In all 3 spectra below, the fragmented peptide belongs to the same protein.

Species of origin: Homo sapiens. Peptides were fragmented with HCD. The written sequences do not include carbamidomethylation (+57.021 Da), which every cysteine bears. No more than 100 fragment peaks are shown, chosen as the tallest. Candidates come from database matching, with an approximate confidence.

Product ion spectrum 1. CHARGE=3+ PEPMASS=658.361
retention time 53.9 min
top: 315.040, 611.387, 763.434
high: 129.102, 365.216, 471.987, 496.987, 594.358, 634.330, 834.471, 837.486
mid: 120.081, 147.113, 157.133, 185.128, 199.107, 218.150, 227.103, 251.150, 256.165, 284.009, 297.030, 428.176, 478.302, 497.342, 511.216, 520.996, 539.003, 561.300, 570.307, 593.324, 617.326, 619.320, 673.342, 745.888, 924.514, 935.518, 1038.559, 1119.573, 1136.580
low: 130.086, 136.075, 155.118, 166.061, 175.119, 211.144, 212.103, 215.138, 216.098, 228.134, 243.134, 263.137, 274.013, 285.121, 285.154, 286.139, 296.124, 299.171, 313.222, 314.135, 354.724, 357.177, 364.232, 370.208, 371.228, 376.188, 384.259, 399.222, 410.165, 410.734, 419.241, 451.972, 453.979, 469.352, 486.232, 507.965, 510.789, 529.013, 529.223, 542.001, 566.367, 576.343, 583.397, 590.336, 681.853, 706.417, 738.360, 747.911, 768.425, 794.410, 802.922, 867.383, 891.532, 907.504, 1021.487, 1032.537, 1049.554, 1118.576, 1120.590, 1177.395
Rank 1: KLAALNPESNTAGLDIFAK
Match confidence: 0.99
Ions assigned:
* 120.081 = imm(F)
* 129.102 = y1-H2O
* 130.086 = y1-NH3
* 147.113 = y1
* 157.133 = int. LA-CO
* 185.128 = int. LA
* 199.107 = int. PE-CO
* 212.103 = int. NP
* 216.098 = int. NT
* 218.150 = y2
* 227.103 = int. PE
* 228.134 = int. LN
* 256.165 = int. LAA
* 286.139 = int. GLD
* 296.124 = int. PES-H2O
* 299.171 = int. ALN
* 313.222 = b3
* 314.135 = int. PES
* 354.724 = b7++
* 357.177 = int. AGLD
* 365.216 = y3
* 370.208 = int. AALN
* 376.188 = int. DIF
* 384.259 = b4
* 399.222 = int. GLDI
* 410.734 = b8-NH3++
* 419.241 = b8++
* 428.176 = int. NPES
* 469.352 = a5
* 478.302 = y4
* 497.342 = b5
* 529.223 = int. PESNT
* 561.300 = b11-H2O++
* 570.307 = b11++
* 593.324 = y5
* 594.358 = b6-NH3
* 611.387 = b6
* 634.330 = b13++
* 673.342 = y13-NH3++
* 681.853 = y13++
* 706.417 = y6
* 763.434 = y7
* 834.471 = y8
* 837.486 = b8
* 907.504 = b9-NH3
* 924.514 = b9
* 935.518 = y9
* 1032.537 = y10-NH3
* 1038.559 = b10
* 1049.554 = y10
* 1118.576 = y11-H2O
* 1119.573 = y11-NH3
* 1136.580 = y11

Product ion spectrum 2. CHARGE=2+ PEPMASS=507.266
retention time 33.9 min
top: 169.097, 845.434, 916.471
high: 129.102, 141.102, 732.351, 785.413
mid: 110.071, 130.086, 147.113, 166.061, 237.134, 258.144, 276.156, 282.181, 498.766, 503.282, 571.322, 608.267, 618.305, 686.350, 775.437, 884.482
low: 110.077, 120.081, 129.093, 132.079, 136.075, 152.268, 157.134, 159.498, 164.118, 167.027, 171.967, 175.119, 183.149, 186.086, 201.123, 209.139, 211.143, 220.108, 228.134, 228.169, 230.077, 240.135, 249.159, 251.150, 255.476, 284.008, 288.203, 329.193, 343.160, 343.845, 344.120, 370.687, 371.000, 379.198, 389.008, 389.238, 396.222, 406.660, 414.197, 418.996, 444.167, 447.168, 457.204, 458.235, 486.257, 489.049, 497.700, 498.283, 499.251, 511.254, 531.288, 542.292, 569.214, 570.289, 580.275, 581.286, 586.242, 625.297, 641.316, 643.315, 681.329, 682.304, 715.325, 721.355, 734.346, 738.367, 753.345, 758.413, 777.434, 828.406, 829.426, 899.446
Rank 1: PALNDNLEK
Match confidence: 0.99
Ions assigned:
* 129.102 = y1-H2O
* 130.086 = y1-NH3
* 141.102 = a2
* 147.113 = y1
* 169.097 = b2
* 228.134 = int. LN
* 230.077 = int. ND
* 258.144 = y2-H2O
* 276.156 = y2
* 282.181 = b3
* 343.160 = int. LND
* 344.120 = int. NDN
* 379.198 = b4-NH3
* 389.238 = y3
* 396.222 = b4
* 414.197 = int. ALND
* 457.204 = int. LNDN
* 486.257 = y4-NH3
* 503.282 = y4
* 511.254 = b5
* 608.267 = b6-NH3
* 618.305 = y5
* 625.297 = b6
* 715.325 = y6-NH3
* 721.355 = b7-NH3
* 732.351 = y6
* 738.367 = b7
* 828.406 = y7-NH3
* 845.434 = y7
* 899.446 = y8-NH3
* 916.471 = y8

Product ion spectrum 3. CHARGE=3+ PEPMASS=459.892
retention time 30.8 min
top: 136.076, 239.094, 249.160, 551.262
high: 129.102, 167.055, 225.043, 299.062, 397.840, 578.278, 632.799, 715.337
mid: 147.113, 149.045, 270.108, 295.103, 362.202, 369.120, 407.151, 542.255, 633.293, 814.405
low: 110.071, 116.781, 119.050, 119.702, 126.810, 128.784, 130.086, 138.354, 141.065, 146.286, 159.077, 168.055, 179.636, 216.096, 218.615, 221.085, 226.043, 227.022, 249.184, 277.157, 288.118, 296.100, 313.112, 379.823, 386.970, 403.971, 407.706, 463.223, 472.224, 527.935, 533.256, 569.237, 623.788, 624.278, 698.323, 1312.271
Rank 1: LYGTEVHTDTNK
Match confidence: 0.99
Ions assigned:
* 110.071 = imm(H)
* 129.102 = y1-H2O
* 130.086 = y1-NH3
* 136.076 = imm(Y)
* 141.065 = int. GT-H2O
* 147.113 = y1
* 159.077 = int. GT
* 216.096 = int. TN
* 249.160 = a2
* 270.108 = int. GTE-H2O
* 277.157 = b2
* 288.118 = int. GTE
* 362.202 = y3
* 407.706 = y7++
* 463.223 = y8-H2O++
* 472.224 = y8++
* 542.255 = y10-H2O++
* 551.262 = y10++
* 578.278 = y5
* 623.788 = y11-H2O++
* 624.278 = y11-NH3++
* 632.799 = y11++
* 715.337 = y6
* 814.405 = y7

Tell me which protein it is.
Chloride intracellular channel protein 1 (CLIC1, O00299).

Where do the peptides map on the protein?
LYGTEVHTDTNK (68-79), KLAALNPESNTAGLDIFAK (95-113), PALNDNLEK (123-131).

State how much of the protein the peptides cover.
17% of the sequence (40 out of 241 residues).